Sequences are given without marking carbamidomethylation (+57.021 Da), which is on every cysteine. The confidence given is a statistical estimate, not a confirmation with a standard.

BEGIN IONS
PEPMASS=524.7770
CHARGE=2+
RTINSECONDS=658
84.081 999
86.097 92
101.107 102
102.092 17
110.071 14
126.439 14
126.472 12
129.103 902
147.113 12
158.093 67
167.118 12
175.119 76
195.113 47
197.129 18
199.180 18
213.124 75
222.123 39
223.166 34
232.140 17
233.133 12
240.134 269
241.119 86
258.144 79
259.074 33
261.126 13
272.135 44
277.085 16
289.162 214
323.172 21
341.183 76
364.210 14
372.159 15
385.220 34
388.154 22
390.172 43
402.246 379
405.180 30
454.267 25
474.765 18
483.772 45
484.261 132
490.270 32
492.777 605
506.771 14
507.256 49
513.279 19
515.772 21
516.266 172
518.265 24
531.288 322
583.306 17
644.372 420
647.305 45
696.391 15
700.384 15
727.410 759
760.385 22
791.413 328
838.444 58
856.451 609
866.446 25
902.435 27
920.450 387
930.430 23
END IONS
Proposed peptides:
1. KEM(+15.99)LELGGR (0.99)
Calculated mass: 1047.5383 Da; Mass error: +1.1 ppm; Matched intensity: 80%; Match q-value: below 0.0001; From protein: BTB domain-containing protein (SMACR_07310, A0A8S8ZHR1); Position in protein: 188-196; Species: Sordaria macrospora
Matched peaks: y_1 +R at 175.12, y_2 +G at 232.14, y_3 +G at 289.16, y_4 +L at 402.25, y_5 +E at 531.29, y_6 +L at 644.37, y_7 +M(+15.99) at 791.41, y_8 +E at 920.45, b_2 +KE at 258.14, b_3 +M(+15.99) at 405.18, b_4 +L at 518.27, b_5 +E at 647.31, b_6 +L at 760.39, y_1-NH3 at 158.09, y_3-NH3 at 272.14, y_4-NH3 at 385.22, y_5-H2O at 513.28, y_7-CH4SO at 727.41, y_8-CH4SO at 856.45, y_8-H2O at 902.44, b_2-H2O at 240.13, b_2-NH3 at 241.12, b_3-CH4SO at 341.18, b_3-NH3 at 388.15, b_4-CH4SO at 454.27, b_5-CH4SO at 583.31, b_6-CH4SO at 696.39, a_1 at 101.11, a_4 at 490.27, parent-CH4SO 2+ at 492.78, parent-H2O 2+ at 515.77, parent-NH3 2+ at 516.27, internal-M(+15.99)L-CO at 233.13, internal-EM(+15.99)-H2O at 259.07, internal-M(+15.99)L at 261.13, internal-EM(+15.99) at 277.09, internal-EM(+15.99)L-H2O at 372.16, internal-EM(+15.99)L at 390.17, imm(K-NH3) at 84.08, imm(L/I) at 86.10

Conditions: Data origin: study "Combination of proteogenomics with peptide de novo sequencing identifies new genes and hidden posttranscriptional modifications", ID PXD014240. Source organism: Sordaria macrospora. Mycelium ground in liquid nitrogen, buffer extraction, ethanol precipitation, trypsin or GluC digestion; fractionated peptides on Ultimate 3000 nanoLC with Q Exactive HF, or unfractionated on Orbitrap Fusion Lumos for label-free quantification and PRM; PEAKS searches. Sample details: strain: R19027 (wild type); genotype: wild type; genome: PRJNA391581; material: mycelium; time: 7 days; medium: BMM liquid medium; method: trypsin digestion, pH 8. Proteolysis: trypsin.